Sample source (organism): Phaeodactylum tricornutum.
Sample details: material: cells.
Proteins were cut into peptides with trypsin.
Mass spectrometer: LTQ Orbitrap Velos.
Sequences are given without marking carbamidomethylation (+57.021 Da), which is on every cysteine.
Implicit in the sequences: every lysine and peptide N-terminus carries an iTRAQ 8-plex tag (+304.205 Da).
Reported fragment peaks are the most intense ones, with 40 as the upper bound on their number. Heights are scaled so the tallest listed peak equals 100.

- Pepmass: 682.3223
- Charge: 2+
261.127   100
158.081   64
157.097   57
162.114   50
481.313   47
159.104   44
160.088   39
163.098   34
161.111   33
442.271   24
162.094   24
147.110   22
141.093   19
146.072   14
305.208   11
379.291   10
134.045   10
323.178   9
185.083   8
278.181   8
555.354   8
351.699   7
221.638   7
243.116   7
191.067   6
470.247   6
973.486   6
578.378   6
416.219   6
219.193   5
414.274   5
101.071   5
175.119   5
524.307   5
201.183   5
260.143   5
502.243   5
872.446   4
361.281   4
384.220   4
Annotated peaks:
134.05 → y1+ +D
191.07 → y2+ +G
442.27 → b1+ +H
555.35 → b2+ +L
502.24 → b6++
414.27 → a1+
Possible sequences:
1. HLM[Oxidation]EDGLGGD (moderate, 80%)